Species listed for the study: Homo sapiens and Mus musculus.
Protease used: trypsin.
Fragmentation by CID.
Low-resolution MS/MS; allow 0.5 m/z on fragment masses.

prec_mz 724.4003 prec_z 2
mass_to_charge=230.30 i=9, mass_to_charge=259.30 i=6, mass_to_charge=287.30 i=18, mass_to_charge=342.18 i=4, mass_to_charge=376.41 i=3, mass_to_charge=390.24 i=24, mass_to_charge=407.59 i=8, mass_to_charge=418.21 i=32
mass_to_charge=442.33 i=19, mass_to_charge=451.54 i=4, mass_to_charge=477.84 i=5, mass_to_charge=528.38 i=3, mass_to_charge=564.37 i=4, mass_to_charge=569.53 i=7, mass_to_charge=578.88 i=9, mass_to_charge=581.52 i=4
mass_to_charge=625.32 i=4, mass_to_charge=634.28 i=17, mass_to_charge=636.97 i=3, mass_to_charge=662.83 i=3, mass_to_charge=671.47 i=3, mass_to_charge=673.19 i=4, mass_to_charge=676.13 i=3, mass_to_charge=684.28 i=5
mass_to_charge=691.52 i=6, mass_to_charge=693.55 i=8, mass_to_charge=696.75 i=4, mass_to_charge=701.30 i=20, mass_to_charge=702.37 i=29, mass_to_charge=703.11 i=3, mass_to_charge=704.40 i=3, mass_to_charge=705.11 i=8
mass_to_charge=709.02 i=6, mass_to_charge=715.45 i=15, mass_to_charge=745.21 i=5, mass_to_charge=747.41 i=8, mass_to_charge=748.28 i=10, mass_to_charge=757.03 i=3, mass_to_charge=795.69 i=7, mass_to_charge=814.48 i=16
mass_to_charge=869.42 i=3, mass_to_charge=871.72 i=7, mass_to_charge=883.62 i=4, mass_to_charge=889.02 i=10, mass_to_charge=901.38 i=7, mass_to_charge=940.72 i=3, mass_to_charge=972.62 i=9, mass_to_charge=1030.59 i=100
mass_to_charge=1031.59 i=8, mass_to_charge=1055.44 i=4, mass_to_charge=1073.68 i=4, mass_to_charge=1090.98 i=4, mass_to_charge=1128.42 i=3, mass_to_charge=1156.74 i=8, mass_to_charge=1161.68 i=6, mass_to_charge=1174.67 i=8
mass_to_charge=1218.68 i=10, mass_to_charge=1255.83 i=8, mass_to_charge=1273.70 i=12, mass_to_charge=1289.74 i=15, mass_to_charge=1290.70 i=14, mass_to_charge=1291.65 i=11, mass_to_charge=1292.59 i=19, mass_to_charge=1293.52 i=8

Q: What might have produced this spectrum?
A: (+229.16)-GMPWLSATTVR (0.99)

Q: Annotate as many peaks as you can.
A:
* 1030.59 = y_9
* 418.21 = b_2
* 390.24 = a_2
* 701.30 = b_4
* 287.30 = b_1
* 634.28 = y_6
* 814.48 = b_5
* 715.45 = parent-H2O++
* 1273.70 = b_10
* 972.62 = b_7
* 1031.59 = y_9 13C
* 747.41 = y_7
* 1174.67 = b_9
* 1156.74 = b_9-H2O
* 1255.83 = b_10-H2O
* 901.38 = b_6
* 1161.68 = y_10
* 259.30 = a_1
* 883.62 = b_6-H2O
* 1073.68 = b_8

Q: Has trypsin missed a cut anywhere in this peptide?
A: No site was missed.